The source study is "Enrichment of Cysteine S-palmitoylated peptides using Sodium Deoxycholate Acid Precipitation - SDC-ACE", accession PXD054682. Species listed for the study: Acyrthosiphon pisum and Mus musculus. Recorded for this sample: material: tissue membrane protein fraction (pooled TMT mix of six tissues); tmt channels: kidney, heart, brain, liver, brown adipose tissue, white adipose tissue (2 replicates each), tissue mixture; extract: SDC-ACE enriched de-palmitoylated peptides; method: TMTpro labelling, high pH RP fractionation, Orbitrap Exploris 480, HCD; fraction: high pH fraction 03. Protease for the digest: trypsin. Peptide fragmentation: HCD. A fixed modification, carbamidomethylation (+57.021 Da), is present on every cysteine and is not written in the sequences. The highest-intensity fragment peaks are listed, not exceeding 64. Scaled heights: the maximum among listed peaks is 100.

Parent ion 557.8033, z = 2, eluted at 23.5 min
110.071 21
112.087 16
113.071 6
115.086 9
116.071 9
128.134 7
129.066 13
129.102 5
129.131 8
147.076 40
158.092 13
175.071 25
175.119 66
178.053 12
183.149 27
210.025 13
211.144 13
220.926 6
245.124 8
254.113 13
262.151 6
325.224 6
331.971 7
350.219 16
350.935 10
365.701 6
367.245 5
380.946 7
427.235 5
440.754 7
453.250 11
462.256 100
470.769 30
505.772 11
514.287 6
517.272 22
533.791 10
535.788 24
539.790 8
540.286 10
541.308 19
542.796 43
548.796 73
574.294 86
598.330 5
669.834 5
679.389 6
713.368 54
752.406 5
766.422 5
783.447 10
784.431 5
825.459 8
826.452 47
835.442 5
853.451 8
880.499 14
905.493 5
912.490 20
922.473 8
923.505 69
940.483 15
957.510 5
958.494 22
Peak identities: 175.119 = y1 +R | 262.151 = y2 +S | 517.272 = y5 +PGT | 574.294 = y6 +G | 365.701 = y7^2 +R | 470.769 = y9^2 +PL | 514.287 = y10^2 +S | 175.071 = b2 +SS | 541.308 = b5 +PLR | 598.330 = b6 +G | 752.406 = b8 +PG | 853.451 = b9 +T | 427.235 = b9^2 | 940.483 = b10 +S | 158.092 = y1-17 | 245.124 = y2-17 | 713.368 = y7-17 | 826.452 = y8-17 | 923.505 = y9-17 | 462.256 = y9-17^2 | 505.772 = y10-17^2 | 254.113 = b3-18 | 835.442 = b9-18 | 922.473 = b10-18 | 147.076 = a2 | 825.459 = a9 | 912.490 = a10 | 548.796 = p-18^2 | 183.149 = int(PL-28) | 211.144 = int(PL) | 367.245 = int(PLR) | 112.087 = immonium R-17
Sequences that fit:
  SSPLRGPGTSR 99%
Bond coverage: 8 of 10
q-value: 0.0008
Protein match: Myelin-associated oligodendrocyte basic protein (Mobp, Q9D2P8)
Protein positions: 149-159
Taxon: Mus musculus
Measured neutral mass: 1113.592 Da
Order not fixed by the main ion series: P3-L4, P7-G8